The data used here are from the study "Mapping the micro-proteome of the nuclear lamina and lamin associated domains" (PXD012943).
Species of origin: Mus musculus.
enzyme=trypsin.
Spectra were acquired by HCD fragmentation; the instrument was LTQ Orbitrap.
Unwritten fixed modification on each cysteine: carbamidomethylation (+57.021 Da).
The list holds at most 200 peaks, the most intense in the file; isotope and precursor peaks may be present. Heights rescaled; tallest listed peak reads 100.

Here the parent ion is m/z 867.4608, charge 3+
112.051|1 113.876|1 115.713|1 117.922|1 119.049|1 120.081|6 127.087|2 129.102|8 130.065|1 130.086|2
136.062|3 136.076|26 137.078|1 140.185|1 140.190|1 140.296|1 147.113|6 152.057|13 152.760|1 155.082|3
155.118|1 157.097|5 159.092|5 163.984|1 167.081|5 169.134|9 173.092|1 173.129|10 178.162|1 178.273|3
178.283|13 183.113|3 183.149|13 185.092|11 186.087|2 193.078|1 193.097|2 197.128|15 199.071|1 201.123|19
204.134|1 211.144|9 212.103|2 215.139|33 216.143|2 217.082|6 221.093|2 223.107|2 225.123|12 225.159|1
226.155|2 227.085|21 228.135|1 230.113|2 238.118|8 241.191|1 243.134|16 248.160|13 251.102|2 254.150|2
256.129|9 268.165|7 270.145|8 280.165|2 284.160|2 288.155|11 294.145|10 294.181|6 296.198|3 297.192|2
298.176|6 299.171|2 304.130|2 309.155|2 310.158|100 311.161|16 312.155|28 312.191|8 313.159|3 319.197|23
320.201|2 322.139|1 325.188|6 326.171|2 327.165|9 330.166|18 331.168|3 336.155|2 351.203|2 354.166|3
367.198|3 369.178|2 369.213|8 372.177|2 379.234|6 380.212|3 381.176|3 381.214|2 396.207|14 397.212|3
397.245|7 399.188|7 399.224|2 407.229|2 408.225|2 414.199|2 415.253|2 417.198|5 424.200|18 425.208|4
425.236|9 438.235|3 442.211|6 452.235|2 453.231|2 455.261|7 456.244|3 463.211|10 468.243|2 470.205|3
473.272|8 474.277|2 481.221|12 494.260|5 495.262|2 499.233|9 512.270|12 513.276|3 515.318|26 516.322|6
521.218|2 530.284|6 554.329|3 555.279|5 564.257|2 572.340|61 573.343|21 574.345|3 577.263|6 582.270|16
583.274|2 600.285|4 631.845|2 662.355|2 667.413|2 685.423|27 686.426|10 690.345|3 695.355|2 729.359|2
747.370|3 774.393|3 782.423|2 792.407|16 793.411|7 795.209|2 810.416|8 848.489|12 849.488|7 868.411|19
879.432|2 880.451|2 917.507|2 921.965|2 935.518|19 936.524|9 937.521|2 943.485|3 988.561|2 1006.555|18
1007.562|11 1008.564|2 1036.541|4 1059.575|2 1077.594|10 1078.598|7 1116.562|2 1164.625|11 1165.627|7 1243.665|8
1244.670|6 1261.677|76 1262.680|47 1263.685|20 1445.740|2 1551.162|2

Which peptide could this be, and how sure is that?
ELSLSPITGSK[Biotin]PSAASYLGPVATK
Certainty: strong, 90%
Next best: none

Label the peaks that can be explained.
147.113 y1 +K; 248.160 y2 +T; 319.197 y3 +A; 515.318 y5 +PV; 572.340 y6 +G; 685.423 y7 +L; 848.489 y8 +Y; 935.518 y9 +S; 1006.555 y10 +A; 1077.594 y11 +A; 1164.625 y12 +S; 1261.677 y13 +P; 880.451 y16²⁺ +GSK[Biotin]; 243.134 b2 +EL; 330.166 b3 +S; 530.284 b5 +LS; 129.102 y1-H2O; 130.086 y1-NH3; 201.123 y4-NH3²⁺; 554.329 y6-H2O; 667.413 y7-H2O; 917.507 y9-H2O; 1059.575 y11-H2O; 1243.665 y13-H2O; 921.965 y17-H2O²⁺; 225.123 b2-H2O; 312.155 b3-H2O; 425.236 b4-H2O; 512.270 b5-H2O; 215.139 a2; 127.087 GP-CO internal; 155.082 GP internal; 157.097 SP-CO internal; 167.081 SP-H2O internal; 169.134 PV-CO internal; 173.092 AT internal; 183.149 PI-CO internal; 185.092 SP internal; 197.128 PV internal; 211.144 PI internal; 212.103 SAA-H2O internal; 223.107 SY-CO internal; 230.113 SAA internal; 238.118 PSA-H2O internal; 251.102 SY internal; 254.150 GPV internal; 256.129 PSA internal; 268.165 LGP internal; 270.145 SLS-H2O internal; 280.165 LSP-H2O internal; 288.155 SLS internal; 294.181 PIT-H2O internal; 298.176 LSP internal; 304.130 ASY-H2O internal; 312.191 PIT internal; 322.139 ASY internal; 325.188 GPVA internal; 327.165 PSAA internal; 369.213 PITG internal; 399.224 SPIT internal; 414.199 PSAAS internal; 424.200 SK[Biotin]-H2O internal; 442.211 SK[Biotin] internal; 452.235 K[Biotin]P internal; 456.244 PITGS internal; 481.221 GSK[Biotin]-H2O internal; 499.233 GSK[Biotin] internal; 577.263 PSAASY internal; 600.285 TGSK[Biotin] internal; 810.416 PITGSK[Biotin] internal; 136.076 imm(Y); 137.078 imm(Y) M+1; 216.143 a2 M+1; 313.159 b3-H2O M+1; 320.201 y3 M+1; 331.168 b3 M+1; 425.208 SK[Biotin]-H2O internal M+1; 513.276 b5-H2O M+1; 516.322 y5 M+1; 573.343 y6 M+1; 574.345 y6 M+2; 686.426 y7 M+1; 849.488 y8 M+1; 936.524 y9 M+1; 937.521 y9 M+2; 1007.562 y10 M+1; 1008.564 y10 M+2; 1078.598 y11 M+1; 1165.627 y12 M+1; 1244.670 y13-H2O M+1; 1262.680 y13 M+1; 1263.685 y13 M+2

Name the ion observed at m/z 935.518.
The ion y9 accounts for m/z 935.518: the last 9 residues (SYLGPVATK), charge 1+.

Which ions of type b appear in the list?
b2, b3 and b5.